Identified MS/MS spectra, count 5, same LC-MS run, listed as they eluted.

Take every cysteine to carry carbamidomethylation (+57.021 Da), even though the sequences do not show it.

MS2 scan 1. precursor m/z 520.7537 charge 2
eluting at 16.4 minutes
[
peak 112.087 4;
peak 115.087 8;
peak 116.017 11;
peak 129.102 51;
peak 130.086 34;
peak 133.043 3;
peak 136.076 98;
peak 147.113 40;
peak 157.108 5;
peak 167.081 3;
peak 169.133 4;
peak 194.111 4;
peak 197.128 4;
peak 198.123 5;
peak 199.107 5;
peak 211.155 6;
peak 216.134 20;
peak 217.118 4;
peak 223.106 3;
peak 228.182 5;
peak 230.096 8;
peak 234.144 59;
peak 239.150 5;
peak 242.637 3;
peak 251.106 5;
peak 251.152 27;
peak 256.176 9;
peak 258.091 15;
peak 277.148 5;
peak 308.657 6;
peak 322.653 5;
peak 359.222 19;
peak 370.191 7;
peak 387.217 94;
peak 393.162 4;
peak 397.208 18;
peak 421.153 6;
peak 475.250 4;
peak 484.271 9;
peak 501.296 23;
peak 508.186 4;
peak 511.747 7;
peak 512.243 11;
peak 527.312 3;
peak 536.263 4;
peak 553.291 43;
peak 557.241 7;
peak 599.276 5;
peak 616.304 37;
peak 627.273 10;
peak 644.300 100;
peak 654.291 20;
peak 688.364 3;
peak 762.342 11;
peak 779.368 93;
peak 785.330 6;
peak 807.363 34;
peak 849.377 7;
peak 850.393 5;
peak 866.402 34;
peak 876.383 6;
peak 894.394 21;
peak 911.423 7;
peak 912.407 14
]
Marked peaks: 147.113: y1 +K | 234.144: y2 +S | 397.208: y3 +Y | 557.241: y4 +C | 654.291: y5 +P | 785.330: y6 +M | 256.176: b2 +RV | 387.217: b3 +M | 484.271: b4 +P | 242.637: b4^2 | 644.300: b5 +C | 322.653: b5^2 | 807.363: b6 +Y | 894.394: b7 +S | 129.102: y1-H2O | 130.086: y1-NH3 | 216.134: y2-H2O | 217.118: y2-NH3 | 239.150: b2-NH3 | 370.191: b3-NH3 | 627.273: b5-NH3 | 876.383: b7-H2O | 228.182: a2 | 359.222: a3 | 616.304: a5 | 779.368: a6 | 866.402: a7 | 511.747: parent-H2O^2 | 512.243: parent-NH3^2 | 230.096: internal PC-CO | 258.091: internal PC | 421.153: internal PCY | 508.186: internal PCYS | 112.087: imm. R-NH3 | 133.043: imm. C(cam) | 136.076: imm. Y
Peptide matches:
  RVMPCYSK - confident, 99%

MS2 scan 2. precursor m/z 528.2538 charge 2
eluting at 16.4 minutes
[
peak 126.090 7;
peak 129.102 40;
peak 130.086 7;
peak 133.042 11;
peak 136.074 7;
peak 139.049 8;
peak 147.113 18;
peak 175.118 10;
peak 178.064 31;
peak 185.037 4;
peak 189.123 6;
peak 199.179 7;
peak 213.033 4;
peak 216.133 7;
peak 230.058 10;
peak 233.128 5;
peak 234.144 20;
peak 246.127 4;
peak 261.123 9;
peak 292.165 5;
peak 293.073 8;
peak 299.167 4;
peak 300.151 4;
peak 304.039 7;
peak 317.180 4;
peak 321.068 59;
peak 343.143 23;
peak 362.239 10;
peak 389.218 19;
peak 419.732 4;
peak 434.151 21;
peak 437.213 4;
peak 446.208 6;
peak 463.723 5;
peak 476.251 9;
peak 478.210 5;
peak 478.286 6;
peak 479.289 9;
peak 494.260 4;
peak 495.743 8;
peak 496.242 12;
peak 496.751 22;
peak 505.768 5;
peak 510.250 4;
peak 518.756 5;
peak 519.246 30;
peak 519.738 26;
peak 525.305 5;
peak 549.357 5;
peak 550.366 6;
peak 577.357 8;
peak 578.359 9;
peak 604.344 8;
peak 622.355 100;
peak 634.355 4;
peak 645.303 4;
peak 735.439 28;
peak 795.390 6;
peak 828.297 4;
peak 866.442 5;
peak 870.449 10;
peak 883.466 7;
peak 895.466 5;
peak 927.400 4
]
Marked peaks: 147.113: y1 +K | 234.144: y2 +S | 362.239: y3 +K | 525.305: y4 +Y | 622.355: y5 +P | 735.439: y6 +I | 895.466: y7 +C | 321.068: b2 +CC | 434.151: b3 +I | 129.102: y1-H2O | 130.086: y1-NH3 | 216.133: y2-H2O | 604.344: y5-H2O | 133.042: a1 | 293.073: a2 | 519.246: parent-H2O^2 | 519.738: parent-NH3^2 | 233.128: internal PY-CO | 261.123: internal PY | 292.165: internal YK | 389.218: internal PYK | 476.251: internal PYKS | 136.074: imm. Y
Peptide matches:
  CCIPYKSK - confident, 99%

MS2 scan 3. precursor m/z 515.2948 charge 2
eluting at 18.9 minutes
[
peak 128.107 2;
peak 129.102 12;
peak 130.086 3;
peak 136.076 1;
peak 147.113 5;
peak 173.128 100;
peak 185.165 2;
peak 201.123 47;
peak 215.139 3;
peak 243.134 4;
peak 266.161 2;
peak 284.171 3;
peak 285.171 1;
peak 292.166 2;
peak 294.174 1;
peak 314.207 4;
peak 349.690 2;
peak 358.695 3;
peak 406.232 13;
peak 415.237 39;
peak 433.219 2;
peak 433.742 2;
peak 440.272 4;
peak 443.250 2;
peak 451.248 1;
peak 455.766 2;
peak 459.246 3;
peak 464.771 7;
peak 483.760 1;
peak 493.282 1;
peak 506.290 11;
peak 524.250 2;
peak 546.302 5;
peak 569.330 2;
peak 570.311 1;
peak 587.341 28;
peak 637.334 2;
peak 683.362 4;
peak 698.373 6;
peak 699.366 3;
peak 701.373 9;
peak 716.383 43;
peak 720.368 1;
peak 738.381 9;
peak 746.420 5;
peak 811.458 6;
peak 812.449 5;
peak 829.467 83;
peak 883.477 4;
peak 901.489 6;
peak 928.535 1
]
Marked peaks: 147.113: y1 +K | 284.171: y2 +H | 440.272: y3 +R | 587.341: y4 +F | 294.174: y4^2 | 716.383: y5 +E | 358.695: y5^2 | 829.467: y6 +I | 415.237: y6^2 | 928.535: y7 +V | 464.771: y7^2 | 201.123: b2 +TV | 314.207: b3 +I | 443.250: b4 +E | 746.420: b6 +FR | 883.477: b7 +H | 129.102: y1-H2O | 130.086: y1-NH3 | 266.161: y2-H2O | 569.330: y4-H2O | 570.311: y4-NH3 | 698.373: y5-H2O | 349.690: y5-H2O^2 | 811.458: y6-H2O | 406.232: y6-H2O^2 | 455.766: y7-H2O^2 | 173.128: a2 | 506.290: parent-H2O^2 | 215.139: internal IE-CO | 243.134: internal IE | 433.219: internal EFR | 546.302: internal IEFR
Peptide matches:
  TVIEFRHK - confident, 99%

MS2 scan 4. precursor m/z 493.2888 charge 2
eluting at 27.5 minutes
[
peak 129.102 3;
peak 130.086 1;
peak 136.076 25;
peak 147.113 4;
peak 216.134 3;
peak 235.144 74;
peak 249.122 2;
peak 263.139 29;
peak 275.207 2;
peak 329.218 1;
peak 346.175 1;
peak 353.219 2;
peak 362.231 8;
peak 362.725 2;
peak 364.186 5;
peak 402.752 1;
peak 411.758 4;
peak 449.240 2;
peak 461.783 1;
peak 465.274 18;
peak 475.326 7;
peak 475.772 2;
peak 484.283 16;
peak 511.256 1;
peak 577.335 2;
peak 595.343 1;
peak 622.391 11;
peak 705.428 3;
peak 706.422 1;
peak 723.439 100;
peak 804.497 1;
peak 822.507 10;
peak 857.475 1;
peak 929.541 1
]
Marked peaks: 147.113: y1 +K | 275.207: y2 +K | 475.326: y4 +LS | 622.391: y5 +F | 723.439: y6 +T | 822.507: y7 +V | 411.758: y7^2 | 263.139: b2 +YV | 364.186: b3 +T | 511.256: b4 +F | 129.102: y1-H2O | 130.086: y1-NH3 | 705.428: y6-H2O | 353.219: y6-H2O^2 | 804.497: y7-H2O | 402.752: y7-H2O^2 | 346.175: b3-H2O | 235.144: a2 | 484.283: parent-H2O^2 | 216.134: internal SK | 249.122: internal TF | 329.218: internal LSK | 449.240: internal TFLS | 136.076: imm. Y
Peptide matches:
  YVTFLSKK - confident, 99%

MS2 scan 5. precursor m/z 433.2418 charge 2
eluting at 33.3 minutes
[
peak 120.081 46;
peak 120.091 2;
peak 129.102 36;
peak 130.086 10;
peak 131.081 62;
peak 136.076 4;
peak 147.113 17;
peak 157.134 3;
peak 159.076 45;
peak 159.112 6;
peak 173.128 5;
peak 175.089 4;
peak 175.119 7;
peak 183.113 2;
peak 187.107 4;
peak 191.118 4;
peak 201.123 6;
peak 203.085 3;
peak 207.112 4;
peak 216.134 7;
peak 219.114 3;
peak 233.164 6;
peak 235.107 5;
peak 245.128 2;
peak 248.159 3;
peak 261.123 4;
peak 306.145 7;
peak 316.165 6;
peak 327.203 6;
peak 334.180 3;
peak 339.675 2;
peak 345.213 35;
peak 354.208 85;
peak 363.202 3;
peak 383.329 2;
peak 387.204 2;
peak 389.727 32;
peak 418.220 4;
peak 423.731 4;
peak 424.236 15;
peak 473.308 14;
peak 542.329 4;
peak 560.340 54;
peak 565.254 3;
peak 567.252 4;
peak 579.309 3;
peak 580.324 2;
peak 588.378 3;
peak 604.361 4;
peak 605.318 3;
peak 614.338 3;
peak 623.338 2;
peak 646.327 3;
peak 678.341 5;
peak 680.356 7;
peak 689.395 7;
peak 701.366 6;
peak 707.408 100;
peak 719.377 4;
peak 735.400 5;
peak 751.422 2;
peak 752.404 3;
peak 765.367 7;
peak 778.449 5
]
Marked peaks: 147.113: y1 +K | 248.159: y2 +T | 345.213: y3 +P | 473.308: y4 +K | 560.340: y5 +S | 707.408: y6 +F | 354.208: y6^2 | 778.449: y7 +A | 389.727: y7^2 | 159.076: b2 +SA | 306.145: b3 +F | 719.377: b7 | 129.102: y1-H2O | 130.086: y1-NH3 | 327.203: y3-H2O | 542.329: y5-H2O | 689.395: y6-H2O | 701.366: b7-H2O | 131.081: a2 | 424.236: parent-H2O^2 | 191.118: internal AF-CO | 207.112: internal FS-CO | 216.134: internal SK | 219.114: internal AF | 235.107: internal FS | 363.202: internal FSK | 120.081: imm. F
Peptide matches:
  SAFSKPTK - confident, 99%

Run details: The sample: run type: standard. Fragmentation: HCD. Source: synthetic peptides.